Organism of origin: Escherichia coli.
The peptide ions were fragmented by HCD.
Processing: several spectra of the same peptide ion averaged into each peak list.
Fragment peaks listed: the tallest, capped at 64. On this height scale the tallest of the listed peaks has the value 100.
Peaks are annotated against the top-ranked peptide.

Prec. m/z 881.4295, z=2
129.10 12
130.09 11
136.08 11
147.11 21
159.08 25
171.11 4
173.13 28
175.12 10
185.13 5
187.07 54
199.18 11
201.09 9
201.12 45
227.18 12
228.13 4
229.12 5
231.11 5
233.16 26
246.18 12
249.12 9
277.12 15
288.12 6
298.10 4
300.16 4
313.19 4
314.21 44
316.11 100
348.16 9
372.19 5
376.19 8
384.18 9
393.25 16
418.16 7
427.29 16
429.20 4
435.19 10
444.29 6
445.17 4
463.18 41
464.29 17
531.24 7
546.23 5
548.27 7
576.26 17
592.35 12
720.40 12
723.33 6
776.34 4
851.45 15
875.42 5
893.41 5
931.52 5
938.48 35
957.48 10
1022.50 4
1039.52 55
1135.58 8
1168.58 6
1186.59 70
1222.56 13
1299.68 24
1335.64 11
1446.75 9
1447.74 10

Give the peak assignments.
y1 +K at 147.11, y2 +V at 246.18, y3 +F at 393.25, y4 +A at 464.29, y5 +Q at 592.35, y6 +Q at 720.40, y7 +M at 851.45, y8 +S at 938.48, y9 +T at 1039.52, y10 +F at 1186.59, y11 +L at 1299.68, y12 +F at 1446.75, b2 +DA at 187.07, b3 +E at 316.11, b4 +F at 463.18, b5 +L at 576.26, b6 +F at 723.33, y1-18 at 129.10, y1-17 at 130.09, y9-17 at 1022.50, y10-18 at 1168.58, b3-18 at 298.10, b4-18 at 445.17, a2 at 159.08, a3 at 288.12, a4 at 435.19, a5 at 548.27, int. AE at 201.09, int. FT-18 at 231.11, int. FT at 249.12, int. EF at 277.12, int. AEF at 348.16, y12 M+1 at 1447.74

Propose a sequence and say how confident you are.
{"DAEFLFTSMQQAFVK": "near certain"}

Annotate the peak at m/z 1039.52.
m/z 1039.52, ion y9, the last 9 residues (TSMQQAFVK), charge 1+.

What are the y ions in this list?
y1, y2, y3, y4, y5, y6, y7, y8, y9, y10, y11 and y12.